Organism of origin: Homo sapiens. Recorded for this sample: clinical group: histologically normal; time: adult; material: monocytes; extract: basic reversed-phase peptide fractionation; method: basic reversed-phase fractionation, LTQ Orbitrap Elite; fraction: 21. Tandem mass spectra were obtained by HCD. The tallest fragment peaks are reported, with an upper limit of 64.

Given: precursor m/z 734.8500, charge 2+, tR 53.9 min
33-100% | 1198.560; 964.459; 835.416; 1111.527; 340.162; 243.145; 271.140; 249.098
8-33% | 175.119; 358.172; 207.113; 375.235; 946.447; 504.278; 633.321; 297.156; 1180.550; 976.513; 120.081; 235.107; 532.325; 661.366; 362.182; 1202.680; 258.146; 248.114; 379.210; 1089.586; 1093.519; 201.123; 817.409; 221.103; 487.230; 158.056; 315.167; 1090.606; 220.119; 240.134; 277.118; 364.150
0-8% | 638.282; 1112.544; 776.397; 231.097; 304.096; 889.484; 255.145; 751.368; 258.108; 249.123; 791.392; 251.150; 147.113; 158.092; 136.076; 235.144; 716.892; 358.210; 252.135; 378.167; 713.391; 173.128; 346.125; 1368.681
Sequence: (+43.01)-GGLSFETTEESLR
Estimated probability: 99%
Mods: carbamylation on the N-terminus
Monoisotopic mass: 1467.6842 Da
Precursor mass error: +0.9 ppm
Precursor neutral mass: 1467.685 Da
Order taken from the database: G1-G2, S11-L12
Peak annotations:
1198.560 → y10
964.459 → y8
835.416 → y7
1111.527 → y9
340.162 → b4-H2O
243.145 → a3
271.140 → b3
175.119 → y1
358.172 → b4
207.113 → int(SF-CO)
375.235 → y3
946.447 → y8-H2O
504.278 → y4
633.321 → y5
1180.550 → y10-H2O
120.081 → Imm-F
235.107 → int(SF)
258.146 → int(GLS)
1093.519 → y9-H2O
201.123 → int(LS)
817.409 → y7-H2O
487.230 → b5-H2O
158.056 → b2
240.134 → int(GLS-H2O)
277.118 → int(FE)
364.150 → int(SFE)
231.097 → int(ET)
249.123 → int(FE-CO)
158.092 → y1-NH3
358.210 → y3-NH3
378.167 → int(FET)
173.128 → int(LS-CO)
346.125 → int(EES)